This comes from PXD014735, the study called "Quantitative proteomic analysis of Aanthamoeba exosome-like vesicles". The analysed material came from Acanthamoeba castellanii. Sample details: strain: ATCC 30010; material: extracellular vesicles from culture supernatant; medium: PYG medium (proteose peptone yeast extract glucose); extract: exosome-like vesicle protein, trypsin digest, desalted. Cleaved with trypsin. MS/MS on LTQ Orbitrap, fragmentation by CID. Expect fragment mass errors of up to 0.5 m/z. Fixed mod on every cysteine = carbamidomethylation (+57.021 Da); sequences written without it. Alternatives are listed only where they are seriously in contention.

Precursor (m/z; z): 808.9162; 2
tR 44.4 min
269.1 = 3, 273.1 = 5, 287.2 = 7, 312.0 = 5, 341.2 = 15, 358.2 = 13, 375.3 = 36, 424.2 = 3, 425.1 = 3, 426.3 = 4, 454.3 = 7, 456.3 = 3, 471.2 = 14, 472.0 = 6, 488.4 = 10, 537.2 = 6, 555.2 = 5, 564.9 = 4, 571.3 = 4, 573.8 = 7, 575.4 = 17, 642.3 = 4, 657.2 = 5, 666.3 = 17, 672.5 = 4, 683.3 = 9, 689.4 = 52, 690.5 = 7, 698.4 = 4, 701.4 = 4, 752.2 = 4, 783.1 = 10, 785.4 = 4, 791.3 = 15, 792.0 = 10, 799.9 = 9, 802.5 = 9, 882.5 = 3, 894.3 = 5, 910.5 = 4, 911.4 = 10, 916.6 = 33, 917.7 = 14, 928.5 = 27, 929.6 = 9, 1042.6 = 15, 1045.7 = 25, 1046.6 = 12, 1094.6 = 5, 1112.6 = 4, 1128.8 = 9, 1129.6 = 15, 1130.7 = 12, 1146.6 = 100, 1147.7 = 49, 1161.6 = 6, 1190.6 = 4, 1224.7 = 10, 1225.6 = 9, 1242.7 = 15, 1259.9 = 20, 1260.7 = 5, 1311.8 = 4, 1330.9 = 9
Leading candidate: NGDAITENINSISLR [99%]
Modified residues: none; Formula: C66H113N21O26; Monoisotopic mass: 1615.8166 Da; Precursor mass error: +0.8 ppm; Matched intensity: 79%; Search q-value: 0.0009; Neutral mass: 1615.818 Da; Order not fixed by the main ion series: N1-D3, S13-R15
Annotation: y10 1146.6, y6 689.4, y10 isotope 1147.7, y3 375.3, y8 916.6, b9 928.5, y9 1045.7, y11 1259.9, y5 575.4, b12 1242.7, b4-NH3 341.2, b10 1042.6, b11 or y10-NH3 1129.6, y8 isotope 917.7, b5 471.2, b4 358.2, y9 isotope 1046.6, y4 488.4, b12-H2O 1224.7, b7-H2O 683.3, b9 isotope 929.6, y12 1330.9, p-H2O^2+ 799.9, y7 802.5, b3 287.2, b5-NH3 454.3, y6 isotope 690.5, y10^2+ 573.8, b5 isotope 472.0, b6-NH3 555.2, y11 isotope 1260.7, b9-H2O 910.5, y7-NH3 785.4, y10-H2O^2+ 564.9, b7 701.4, b13-H2O 1311.8, y6-NH3 672.5, b11-NH3 1112.6, b3-H2O 269.1